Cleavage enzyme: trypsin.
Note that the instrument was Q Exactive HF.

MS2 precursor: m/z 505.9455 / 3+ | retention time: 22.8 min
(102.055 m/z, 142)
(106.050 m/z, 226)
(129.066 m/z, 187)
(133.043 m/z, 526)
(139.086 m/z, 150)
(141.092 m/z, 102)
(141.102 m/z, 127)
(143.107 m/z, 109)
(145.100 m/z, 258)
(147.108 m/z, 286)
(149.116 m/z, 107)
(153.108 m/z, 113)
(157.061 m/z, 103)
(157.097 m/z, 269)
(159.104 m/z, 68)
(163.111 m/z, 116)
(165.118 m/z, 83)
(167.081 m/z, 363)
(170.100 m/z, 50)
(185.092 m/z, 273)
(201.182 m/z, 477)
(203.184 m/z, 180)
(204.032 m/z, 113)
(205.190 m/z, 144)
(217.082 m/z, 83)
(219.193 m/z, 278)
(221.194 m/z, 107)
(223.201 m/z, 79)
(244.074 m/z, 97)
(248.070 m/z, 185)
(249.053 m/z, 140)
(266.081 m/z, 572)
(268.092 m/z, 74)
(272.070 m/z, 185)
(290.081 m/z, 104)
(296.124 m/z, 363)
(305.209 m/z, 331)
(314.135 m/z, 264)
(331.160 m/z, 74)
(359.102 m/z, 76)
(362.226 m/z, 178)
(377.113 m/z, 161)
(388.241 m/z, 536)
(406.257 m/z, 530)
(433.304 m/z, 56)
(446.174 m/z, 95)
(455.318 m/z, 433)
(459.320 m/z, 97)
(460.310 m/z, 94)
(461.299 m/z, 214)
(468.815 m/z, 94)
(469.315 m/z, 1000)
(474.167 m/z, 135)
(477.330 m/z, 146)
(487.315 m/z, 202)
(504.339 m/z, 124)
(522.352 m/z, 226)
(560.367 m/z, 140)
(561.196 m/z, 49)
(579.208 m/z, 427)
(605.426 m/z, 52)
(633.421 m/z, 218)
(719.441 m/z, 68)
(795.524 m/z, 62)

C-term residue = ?
Serine (S)

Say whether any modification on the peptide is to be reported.
Yes, the peptide has an iTRAQ 8-plex tag on the N-terminus, an iTRAQ 8-plex tag on K3 and carbamidomethylation on C7.

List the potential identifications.
  [iTRAQ8plex]-TVK[iTRAQ8plex]PSEC[Carbamidomethyl]S | 95%

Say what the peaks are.
102.055 [Imm-E], 106.050 [y_1], 133.043 [Imm-C(cam)], 248.070 [y_2-18], 266.081 [y_2], 296.124 [internal PSE-18], 314.135 [internal PSE], 377.113 [y_3-18], 406.257 [b_1], 460.310 [b_3-18^2+], 469.315 [b_3^2+], 474.167 [internal PSEC[Carbamidomethyl]], 477.330 [a_2], 487.315 [b_2-18], 561.196 [y_5-18], 579.208 [y_5]

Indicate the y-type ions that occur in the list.
y1, y2 and y5.

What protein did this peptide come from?
Ig-like domain-containing protein (A0A8C2RJE4), residues 204 to 211 (other genes whose proteins hold it: 3).

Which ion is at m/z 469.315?
m/z 469.315 = b_3^2+; the first 3 residues (TVK), charge 2+.

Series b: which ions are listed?
b1 and b3.